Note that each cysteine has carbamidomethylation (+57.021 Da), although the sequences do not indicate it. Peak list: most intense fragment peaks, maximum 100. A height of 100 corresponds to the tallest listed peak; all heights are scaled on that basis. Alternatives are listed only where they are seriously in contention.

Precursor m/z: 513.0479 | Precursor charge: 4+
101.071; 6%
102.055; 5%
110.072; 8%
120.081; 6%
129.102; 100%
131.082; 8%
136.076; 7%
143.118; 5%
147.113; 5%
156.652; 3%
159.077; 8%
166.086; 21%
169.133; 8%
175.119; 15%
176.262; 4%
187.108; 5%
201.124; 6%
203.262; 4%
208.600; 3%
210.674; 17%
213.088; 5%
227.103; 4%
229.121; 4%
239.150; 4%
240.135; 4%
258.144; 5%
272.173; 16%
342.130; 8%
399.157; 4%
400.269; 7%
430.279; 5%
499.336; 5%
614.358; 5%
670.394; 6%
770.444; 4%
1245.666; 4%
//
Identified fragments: immonium Q = 101.071, immonium E = 102.055, b2-H2O 2+ = 120.081, y1 = 175.119, b2-H2O = 239.150, b2-NH3 = 240.135, y2 = 272.173, internal PED = 342.130, y3 = 400.269, y4 = 499.336, y5 = 614.358, y7 = 770.444
Peptide call: KQLDIVKPEDLGVDVKPR [90%]
PTMs: none
Elemental formula: C91H157N25O28
Theoretical neutral mass: 2048.1630 Da
Matched intensity: 26%
Backbone bonds with an ion: 6 of 17
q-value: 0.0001
Source protein: Electron transfer flavoprotein subunit beta (fixA, Q0KDG0)
Position in protein: 197-214
Measured neutral mass: 2048.162 Da
Order not fixed by the main ion series: K1-L11, G12-V13

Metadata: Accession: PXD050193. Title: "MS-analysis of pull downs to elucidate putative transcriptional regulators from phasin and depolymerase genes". Species: Cupriavidus necator H16. Recorded for this sample: strain: Re2058/pCB113 (derived from H16); material: promoter pull-down eluate from crude protein extract; medium: mineral salts medium with canola oil and urea; treatment: promoter DNA pull-down. The digestion used trypsin. Run on Q Exactive HF. Charge deconvolution was applied to those fragments whose charge was readable.